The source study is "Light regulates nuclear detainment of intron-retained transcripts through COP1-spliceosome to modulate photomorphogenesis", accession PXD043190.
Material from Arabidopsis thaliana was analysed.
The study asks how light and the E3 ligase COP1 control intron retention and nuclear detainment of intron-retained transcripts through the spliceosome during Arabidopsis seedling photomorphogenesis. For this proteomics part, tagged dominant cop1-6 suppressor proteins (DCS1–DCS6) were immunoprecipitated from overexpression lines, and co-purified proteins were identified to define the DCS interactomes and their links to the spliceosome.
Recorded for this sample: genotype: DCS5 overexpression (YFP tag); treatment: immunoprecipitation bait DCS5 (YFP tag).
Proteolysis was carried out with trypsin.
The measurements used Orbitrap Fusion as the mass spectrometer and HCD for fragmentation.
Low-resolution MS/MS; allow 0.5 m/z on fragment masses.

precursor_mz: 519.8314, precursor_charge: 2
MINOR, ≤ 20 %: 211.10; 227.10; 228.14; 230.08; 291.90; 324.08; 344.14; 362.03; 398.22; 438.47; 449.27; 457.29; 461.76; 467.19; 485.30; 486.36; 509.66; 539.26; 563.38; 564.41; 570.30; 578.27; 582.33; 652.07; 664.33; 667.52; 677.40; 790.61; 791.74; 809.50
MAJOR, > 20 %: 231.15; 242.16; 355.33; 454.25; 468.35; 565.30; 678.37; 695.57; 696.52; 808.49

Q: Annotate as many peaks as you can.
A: 231.15 (y2 +IV); 344.14 (y3 +I); 457.29 (y4 +I); 242.16 (b2 +LQ); 398.22 (b4 +VG); 485.30 (b5 +S); 582.33 (b6 +P); 695.57 (b7 +I); 808.49 (b8 +I); 467.19 (b5-H2O); 564.41 (b6-H2O); 565.30 (b6-NH3); 677.40 (b7-H2O); 678.37 (b7-NH3); 696.52 (b7 M+1); 809.50 (b8 M+1)

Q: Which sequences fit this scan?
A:
1. LQVGSPIIIV (high)